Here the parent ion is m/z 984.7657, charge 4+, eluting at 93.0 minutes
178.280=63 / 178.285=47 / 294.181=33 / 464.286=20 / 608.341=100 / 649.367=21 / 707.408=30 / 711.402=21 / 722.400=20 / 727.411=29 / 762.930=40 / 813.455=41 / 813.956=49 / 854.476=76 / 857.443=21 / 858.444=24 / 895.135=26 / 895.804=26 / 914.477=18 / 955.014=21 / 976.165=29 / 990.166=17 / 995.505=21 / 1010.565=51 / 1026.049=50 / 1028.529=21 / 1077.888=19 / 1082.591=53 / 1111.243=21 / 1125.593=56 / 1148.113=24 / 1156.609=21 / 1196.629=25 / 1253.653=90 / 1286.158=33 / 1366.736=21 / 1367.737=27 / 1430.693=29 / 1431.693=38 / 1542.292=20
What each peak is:
294.181  y2
464.286  y4
608.341  y6
707.408  y7
854.476  y8
1010.565  y10
1125.593  y11
1196.629  y12
1253.653  y13
1366.736  y14
649.367  b13(2+)
727.411  b15(2+)
762.930  b16(2+)
813.455  b17(2+)
955.014  b20(2+)
1026.049  b22(2+)
1082.591  b23(2+)
1148.113  b24(2+)
857.443  b26(3+)
895.135  b27(3+)
976.165  b30(3+)
813.956  b17(2+) iso1
1367.737  y14 iso1
ID: KDGKLPVVNFAAGGVATPADAALMM(+15.99)QLGADGVFVGSGIFK
Confidence: 80%
Lower-ranked matches: KDGKLPVVNFAAGGVATPADAALM(+15.99)MQLGADGVFVGSGIFK [10%]
The fragments leave the site open.
Protein match: Pyridoxal 5'-phosphate synthase subunit PdxS (pdxS, P37527)
Position in protein: 201-240
Taxon: Bacillus subtilis
Neutral mass: 3935.034 Da

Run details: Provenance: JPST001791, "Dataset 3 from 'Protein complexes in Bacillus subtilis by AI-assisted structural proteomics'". This sample is of Bacillus subtilis subsp. subtilis str. 168 origin. Experimental condition: strain: 168; material: cells, soluble proteome; treatment: in-cell crosslinking with DSSO; extract: crosslinked peptides enriched by cation exchange and size exclusion chromatography. Enzymatic digestion was performed using trypsin. Note that the instrument was Orbitrap Fusion Lumos.